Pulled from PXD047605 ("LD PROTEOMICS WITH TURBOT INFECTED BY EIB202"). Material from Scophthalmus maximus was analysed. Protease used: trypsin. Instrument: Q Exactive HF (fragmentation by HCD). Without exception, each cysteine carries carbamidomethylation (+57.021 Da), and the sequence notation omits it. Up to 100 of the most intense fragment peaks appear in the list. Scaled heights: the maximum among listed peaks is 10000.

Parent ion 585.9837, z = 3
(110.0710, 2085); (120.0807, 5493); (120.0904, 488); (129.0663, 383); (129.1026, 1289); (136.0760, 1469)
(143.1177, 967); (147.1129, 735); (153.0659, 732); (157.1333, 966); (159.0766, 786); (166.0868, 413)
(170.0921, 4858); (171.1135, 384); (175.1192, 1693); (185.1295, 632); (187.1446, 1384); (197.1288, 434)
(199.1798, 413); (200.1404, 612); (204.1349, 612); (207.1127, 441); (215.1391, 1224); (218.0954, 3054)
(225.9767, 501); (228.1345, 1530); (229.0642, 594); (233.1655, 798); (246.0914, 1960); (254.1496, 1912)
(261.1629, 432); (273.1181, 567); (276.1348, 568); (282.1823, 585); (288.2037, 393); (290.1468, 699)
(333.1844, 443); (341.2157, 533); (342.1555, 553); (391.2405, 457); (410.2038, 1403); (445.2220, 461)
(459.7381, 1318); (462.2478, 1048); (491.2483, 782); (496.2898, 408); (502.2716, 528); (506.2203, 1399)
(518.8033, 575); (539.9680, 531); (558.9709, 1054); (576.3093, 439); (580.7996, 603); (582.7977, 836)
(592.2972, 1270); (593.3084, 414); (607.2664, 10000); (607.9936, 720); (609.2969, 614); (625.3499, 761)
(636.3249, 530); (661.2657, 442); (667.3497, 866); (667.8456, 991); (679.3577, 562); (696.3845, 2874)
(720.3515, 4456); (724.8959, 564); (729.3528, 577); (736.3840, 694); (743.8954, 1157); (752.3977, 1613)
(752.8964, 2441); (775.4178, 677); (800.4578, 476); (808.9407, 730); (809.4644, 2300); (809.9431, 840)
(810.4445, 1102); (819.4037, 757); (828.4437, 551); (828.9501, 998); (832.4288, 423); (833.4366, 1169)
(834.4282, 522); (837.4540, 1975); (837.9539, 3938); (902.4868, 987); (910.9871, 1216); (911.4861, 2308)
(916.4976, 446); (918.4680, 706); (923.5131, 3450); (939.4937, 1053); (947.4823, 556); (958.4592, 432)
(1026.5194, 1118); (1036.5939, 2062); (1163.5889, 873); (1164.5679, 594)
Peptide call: FGHLGLAINLITSEDR 99%
Elemental formula: C78H126N22O24
Explained peaks: 175.1192 y1 | 290.1468 y2 | 506.2203 y4 | 607.2664 y5 | 720.3515 y6 | 833.4366 y7 | 947.4823 y8 | 342.1555 b3 | 625.3499 b6 | 696.3845 b7 | 809.4644 b8 | 923.5131 b9 | 1036.5939 b10 | 518.8033 b10++ | 273.1181 y2-NH3 | 724.8959 b14-H2O++ | 341.2157 INL internal | 110.0710 immonium H | 120.0807 immonium F
Probably mixed in: NMGTLFGLGLGLHSPLHTGTEGK, 4+, precursor 585.06. Ions: 147.1129 y1 | 204.1349 y2 | 246.0914 b2 | 491.2483 y5 | 592.2972 y6 | 729.3528 y7 | 939.4937 y9 | 1026.5194 y10 | 1163.5889 y11